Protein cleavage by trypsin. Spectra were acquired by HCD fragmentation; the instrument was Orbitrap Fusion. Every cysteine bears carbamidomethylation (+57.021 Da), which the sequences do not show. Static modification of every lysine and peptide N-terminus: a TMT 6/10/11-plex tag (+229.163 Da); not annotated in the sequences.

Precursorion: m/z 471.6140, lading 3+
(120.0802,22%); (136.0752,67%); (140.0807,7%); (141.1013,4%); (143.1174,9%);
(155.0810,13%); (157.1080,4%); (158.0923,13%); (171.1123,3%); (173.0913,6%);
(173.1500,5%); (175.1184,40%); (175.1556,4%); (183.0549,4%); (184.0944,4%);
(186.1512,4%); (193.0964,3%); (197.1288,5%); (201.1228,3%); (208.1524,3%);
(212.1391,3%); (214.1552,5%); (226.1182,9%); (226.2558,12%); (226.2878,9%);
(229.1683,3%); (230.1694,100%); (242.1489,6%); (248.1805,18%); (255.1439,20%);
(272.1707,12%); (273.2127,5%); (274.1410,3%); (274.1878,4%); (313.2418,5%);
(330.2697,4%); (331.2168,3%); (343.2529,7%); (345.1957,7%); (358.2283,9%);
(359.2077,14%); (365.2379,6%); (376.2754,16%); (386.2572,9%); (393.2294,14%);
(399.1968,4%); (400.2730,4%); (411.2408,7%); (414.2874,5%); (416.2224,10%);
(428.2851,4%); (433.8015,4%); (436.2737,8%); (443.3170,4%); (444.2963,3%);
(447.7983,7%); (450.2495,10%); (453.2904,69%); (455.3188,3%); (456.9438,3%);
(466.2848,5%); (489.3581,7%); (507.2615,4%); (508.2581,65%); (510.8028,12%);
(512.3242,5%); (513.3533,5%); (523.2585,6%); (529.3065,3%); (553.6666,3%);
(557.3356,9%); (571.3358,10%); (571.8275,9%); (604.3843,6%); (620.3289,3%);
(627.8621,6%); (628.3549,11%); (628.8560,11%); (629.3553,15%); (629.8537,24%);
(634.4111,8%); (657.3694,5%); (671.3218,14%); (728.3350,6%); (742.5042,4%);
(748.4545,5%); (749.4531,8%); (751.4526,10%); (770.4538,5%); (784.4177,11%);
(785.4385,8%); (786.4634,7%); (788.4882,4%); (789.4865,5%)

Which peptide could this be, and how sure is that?
YN[Deamidated]YLKPR
Assignment confidence: very high, 99%

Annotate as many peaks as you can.
- y_1, 175.1184
- y_2, 272.1707
- y_4, 742.5042
- y_5^2, 453.2904
- y_6^2, 510.8028
- b_1, 393.2294
- b_2, 508.2581
- b_3, 671.3218
- b_5^2, 571.3358
- y_1-H2O, 157.1080
- y_1-NH3, 158.0923
- y_2-NH3, 255.1439
- a_1, 365.2379
- internal YLK, 634.4111
- Imm-Y, 136.0752
- whole tag, 230.1694

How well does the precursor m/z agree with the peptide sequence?
Calculated m/z 471.6149 implies an error of -2.0 ppm.

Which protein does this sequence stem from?
ATP synthase F(0) complex subunit e, mitochondrial (ATP5ME, P56385), residues 30 to 36.

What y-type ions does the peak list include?
y1, y2, y4, y5 and y6.

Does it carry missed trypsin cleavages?
It has none.